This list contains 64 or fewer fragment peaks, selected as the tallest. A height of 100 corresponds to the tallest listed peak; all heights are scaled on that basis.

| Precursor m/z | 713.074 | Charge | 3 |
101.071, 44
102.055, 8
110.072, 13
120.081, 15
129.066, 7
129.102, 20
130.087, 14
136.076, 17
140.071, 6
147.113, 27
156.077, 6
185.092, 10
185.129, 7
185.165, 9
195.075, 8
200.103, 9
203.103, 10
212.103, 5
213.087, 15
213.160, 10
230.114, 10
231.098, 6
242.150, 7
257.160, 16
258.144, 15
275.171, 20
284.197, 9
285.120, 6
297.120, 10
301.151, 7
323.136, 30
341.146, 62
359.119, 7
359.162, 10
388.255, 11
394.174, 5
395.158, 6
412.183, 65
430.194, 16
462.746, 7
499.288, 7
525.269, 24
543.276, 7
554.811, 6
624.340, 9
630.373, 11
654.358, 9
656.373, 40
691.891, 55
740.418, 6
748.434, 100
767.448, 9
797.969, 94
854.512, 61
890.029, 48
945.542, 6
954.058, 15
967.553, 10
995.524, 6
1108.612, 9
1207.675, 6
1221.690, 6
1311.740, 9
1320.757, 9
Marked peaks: y1 at 147.113 | y2 at 275.171 | y3 at 388.255 | y11 at 1311.740 | y11++ at 656.373 | y12++ at 691.891 | y13++ at 748.434 | y14++ at 797.969 | y15++ at 854.512 | y16++ at 890.029 | y17++ at 954.058 | b2 at 231.098 | b4 at 430.194 | b5 at 543.276 | y1-H2O at 129.102 | y1-NH3 at 130.087 | y2-H2O at 257.160 | y2-NH3 at 258.144 | y4-NH3 at 499.288 | y17-NH3++ at 945.542 | b2-H2O at 213.087 | b3-H2O at 341.146 | b4-H2O at 412.183 | b5-H2O at 525.269 | b6-H2O at 624.340 | a1 at 102.055 | a2 at 203.103 | internal AL at 185.129 | internal LV-CO at 185.165 | internal QA at 200.103 | internal TQ-H2O at 212.103 | internal LV at 213.160 | internal TQ at 230.114 | internal QI at 242.150 | internal ALV at 284.197 | internal TQA at 301.151 | imm. Q at 101.071
Hits:
1. ETQALVLAPTRELAQQIQK 99%
Formula: C93H161N27O30
Calculated mass: 2136.1903 Da
Explained intensity: 78%
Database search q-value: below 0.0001
From protein: Eukaryotic initiation factor 4A-II (Eif4a2, P10630)
Protein's organism: Mus musculus
Observed mass: 2136.200 Da

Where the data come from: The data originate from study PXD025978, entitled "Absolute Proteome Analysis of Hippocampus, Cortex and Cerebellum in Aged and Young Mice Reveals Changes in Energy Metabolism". Biological source: Mus musculus. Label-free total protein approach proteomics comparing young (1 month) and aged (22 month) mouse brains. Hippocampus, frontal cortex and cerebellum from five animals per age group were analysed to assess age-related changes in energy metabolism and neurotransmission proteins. Brain regions lysed in SDS; MED FASP digestion with LysC then trypsin without cysteine alkylation; LC-MS/MS on Q Exactive HF; MaxQuant analysis with total protein approach quantification. Conditions of this sample: strain: C57BL/10J; extract: SDS lysate, MED FASP LysC and trypsin digest. Protease used: trypsin. The fragmentation method was HCD, and the measurements were made on Q Exactive HF.